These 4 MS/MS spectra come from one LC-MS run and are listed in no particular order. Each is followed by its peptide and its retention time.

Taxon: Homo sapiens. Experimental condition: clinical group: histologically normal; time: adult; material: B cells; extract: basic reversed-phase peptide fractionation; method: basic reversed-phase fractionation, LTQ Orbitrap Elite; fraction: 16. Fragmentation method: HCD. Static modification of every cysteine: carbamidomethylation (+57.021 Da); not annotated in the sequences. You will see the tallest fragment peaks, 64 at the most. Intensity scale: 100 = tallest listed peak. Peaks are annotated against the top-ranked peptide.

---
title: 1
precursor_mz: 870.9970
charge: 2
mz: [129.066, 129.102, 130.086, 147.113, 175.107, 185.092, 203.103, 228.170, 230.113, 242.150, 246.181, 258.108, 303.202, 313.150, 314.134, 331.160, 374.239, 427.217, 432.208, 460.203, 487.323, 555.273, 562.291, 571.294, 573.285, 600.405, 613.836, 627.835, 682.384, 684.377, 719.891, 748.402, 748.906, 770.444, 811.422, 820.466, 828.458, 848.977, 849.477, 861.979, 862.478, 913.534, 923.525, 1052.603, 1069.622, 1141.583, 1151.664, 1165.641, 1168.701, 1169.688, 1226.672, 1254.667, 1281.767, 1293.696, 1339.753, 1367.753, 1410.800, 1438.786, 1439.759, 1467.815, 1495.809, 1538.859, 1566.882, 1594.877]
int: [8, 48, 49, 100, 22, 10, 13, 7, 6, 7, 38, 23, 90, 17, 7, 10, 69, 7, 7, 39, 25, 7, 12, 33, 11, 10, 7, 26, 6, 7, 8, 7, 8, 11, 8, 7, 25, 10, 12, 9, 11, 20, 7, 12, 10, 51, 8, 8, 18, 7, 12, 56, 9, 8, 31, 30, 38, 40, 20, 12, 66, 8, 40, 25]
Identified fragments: 147.113: y1+ +K; 246.181: y2+ +V; 303.202: y3+ +G; 374.239: y4+ +A; 487.323: y5+ +L; 600.405: y6+ +L; 913.534: y9+ +PSE; 1168.701: y11+ +VR; 820.466: y15++; 203.103: b2+ +TT; 331.160: b3+ +Q; 460.203: b4+ +E; 573.285: b5+ +I; 828.458: b7+ +VR; 1141.583: b10+ +PSE; 571.294: b10++; 1254.667: b11+ +L; 627.835: b11++; 1367.753: b12+ +L; 684.377: b12++; 1438.786: b13+ +A; 719.891: b13++; 1495.809: b14+ +G; 748.402: b14++; 1594.877: b15+ +V; 129.102: y1-H2O+; 130.086: y1-NH3+; 228.170: y2-H2O+; 1052.603: y10-NH3+; 1151.664: y11-NH3+; 185.092: b2-H2O+; 313.150: b3-H2O+; 314.134: b3-NH3+; 555.273: b5-H2O+; 811.422: b7-NH3+; 562.291: b10-H2O++; 175.107: a2+; 432.208: a4+; 1226.672: a11+; 1339.753: a12+; 1410.800: a13+; 1467.815: a14+; 1566.882: a15+; 862.478: precursor-NH3++; 129.066: internal-AG; 230.113: internal-TQ; 242.150: internal-LAG; 258.108: internal-QE; 427.217: internal-PSEL; 748.906: b14++ isotope
Sequences that fit:
  TTQEIVRPSELLAGVK [0.99]
RT (min): 60.5

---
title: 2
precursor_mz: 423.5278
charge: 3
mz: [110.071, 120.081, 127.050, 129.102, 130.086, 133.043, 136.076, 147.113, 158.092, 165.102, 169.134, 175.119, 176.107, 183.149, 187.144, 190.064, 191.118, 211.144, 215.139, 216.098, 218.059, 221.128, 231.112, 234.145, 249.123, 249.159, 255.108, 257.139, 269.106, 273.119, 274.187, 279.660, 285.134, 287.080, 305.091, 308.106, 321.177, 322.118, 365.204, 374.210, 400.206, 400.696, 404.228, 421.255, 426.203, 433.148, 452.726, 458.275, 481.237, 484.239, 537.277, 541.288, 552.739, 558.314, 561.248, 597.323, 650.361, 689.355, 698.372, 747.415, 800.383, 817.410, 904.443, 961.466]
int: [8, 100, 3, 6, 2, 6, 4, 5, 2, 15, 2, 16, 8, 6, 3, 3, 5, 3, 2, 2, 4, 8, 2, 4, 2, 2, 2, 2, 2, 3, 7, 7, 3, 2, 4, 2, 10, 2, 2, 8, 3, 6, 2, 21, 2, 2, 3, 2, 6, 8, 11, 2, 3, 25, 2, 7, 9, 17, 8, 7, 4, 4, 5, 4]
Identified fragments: 175.119: y1+ +R; 274.187: y2+ +V; 421.255: y3+ +F; 558.314: y4+ +H; 279.660: y4++; 689.355: y5+ +M; 817.410: y6+ +Q; 904.443: y7+ +S; 452.726: y7++; 961.466: y8+ +G; 481.237: y8++; 561.248: y9++ +C; 308.106: b2+ +FC; 158.092: y1-NH3+; 404.228: y3-NH3+; 541.288: y4-NH3+; 800.383: y6-NH3+; 400.696: y6-NH3++; 552.739: y9-NH3++; 190.064: internal-CG-CO; 216.098: internal-SQ; 218.059: internal-CG; 255.108: internal-GSQ-H2O; 257.139: internal-HF-CO; 269.106: internal-MH; 273.119: internal-GSQ; 285.134: internal-HF; 287.080: internal-CGS-H2O; 305.091: internal-CGS; 433.148: internal-CGSQ; 110.071: H immonium; 120.081: F immonium; 133.043: C(cam) immonium
Sequences that fit:
  FCGSQMHFVR [0.99]
RT (min): 40.9

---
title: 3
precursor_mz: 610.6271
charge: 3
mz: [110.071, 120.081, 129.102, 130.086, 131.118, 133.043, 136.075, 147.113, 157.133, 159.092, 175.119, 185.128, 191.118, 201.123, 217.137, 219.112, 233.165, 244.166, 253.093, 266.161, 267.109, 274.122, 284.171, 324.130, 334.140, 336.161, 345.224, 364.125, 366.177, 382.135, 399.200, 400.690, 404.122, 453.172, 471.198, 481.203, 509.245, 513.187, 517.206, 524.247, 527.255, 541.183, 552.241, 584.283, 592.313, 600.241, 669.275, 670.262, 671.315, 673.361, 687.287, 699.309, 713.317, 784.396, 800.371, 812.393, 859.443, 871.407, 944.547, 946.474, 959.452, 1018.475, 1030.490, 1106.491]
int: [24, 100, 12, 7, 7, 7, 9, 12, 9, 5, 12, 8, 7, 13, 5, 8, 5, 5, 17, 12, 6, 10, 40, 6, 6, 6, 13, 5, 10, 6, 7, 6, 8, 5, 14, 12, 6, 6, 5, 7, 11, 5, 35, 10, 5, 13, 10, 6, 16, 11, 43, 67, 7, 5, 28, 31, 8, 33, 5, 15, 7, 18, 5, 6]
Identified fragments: 147.113: y1+ +K; 284.171: y2+ +H; 399.200: y3+ +D; 527.255: y4+ +Q; 687.287: y5+ +C; 800.371: y6+ +L; 400.690: y6++; 871.407: y7+ +A; 1018.475: y8+ +F; 366.177: b3+ +VEH; 481.203: b4+ +D; 552.241: b5+ +A; 699.309: b6+ +F; 812.393: b7+ +I; 959.452: b8+ +F; 1030.490: b9+ +A; 129.102: y1-H2O+; 130.086: y1-NH3+; 266.161: y2-H2O+; 509.245: y4-H2O+; 669.275: y5-H2O+; 670.262: y5-NH3+; 201.123: a2+; 524.247: a5+; 671.315: a6+; 784.396: a7+; 157.133: internal-AL-CO; 185.128: internal-AL; 191.118: internal-AF-CO; 219.112: internal-AF; 253.093: internal-HD; 267.109: internal-EH; 274.122: internal-LC; 324.130: internal-HDA; 334.140: internal-DAF; 364.125: internal-EHD-H2O; 382.135: internal-EHD; 404.122: internal-CQD; 453.172: internal-EHDA; 471.198: internal-HDAF; 517.206: internal-LCQD; 541.183: internal-CQDH; 110.071: H immonium; 120.081: F immonium; 133.043: C(cam) immonium
Sequences that fit:
  VEHDAFIFALCQDHK [0.99]
RT (min): 59.3

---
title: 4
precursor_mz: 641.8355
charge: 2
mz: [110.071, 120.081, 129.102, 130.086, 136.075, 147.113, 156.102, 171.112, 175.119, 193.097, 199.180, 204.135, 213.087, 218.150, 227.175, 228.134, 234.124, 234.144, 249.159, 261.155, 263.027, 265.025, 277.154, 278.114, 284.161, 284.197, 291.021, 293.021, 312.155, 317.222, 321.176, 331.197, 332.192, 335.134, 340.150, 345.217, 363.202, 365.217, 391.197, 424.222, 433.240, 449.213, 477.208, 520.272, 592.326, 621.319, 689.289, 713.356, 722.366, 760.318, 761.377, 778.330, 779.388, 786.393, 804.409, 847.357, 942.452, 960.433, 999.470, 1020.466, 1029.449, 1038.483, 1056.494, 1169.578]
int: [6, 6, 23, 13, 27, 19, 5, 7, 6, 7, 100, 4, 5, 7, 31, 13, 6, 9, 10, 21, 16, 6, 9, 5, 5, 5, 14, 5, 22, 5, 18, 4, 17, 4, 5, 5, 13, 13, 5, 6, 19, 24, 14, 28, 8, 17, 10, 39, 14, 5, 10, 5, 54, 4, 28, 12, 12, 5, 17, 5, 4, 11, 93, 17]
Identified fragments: 147.113: y1+ +K; 204.135: y2+ +G; 261.155: y3+ +G; 332.192: y4+ +A; 433.240: y5+ +T; 520.272: y6+ +S; 621.319: y7+ +T; 722.366: y8+ +T; 779.388: y9+ +G; 942.452: y10+ +Y; 999.470: y11+ +G; 1056.494: y12+ +G; 1169.578: y13+ +L; 227.175: b2+ +IL; 284.197: b3+ +G; 129.102: y1-H2O+; 130.086: y1-NH3+; 761.377: y9-H2O+; 1038.483: y12-H2O+; 199.180: a2+; 171.112: internal-LG; 228.134: internal-LGG; 278.114: internal-GGY; 335.134: internal-GGYG; 391.197: internal-LGGY; 136.075: Y immonium
Sequences that fit:
  ILGGYGTTSTAGGK [0.99]
RT (min): 31.8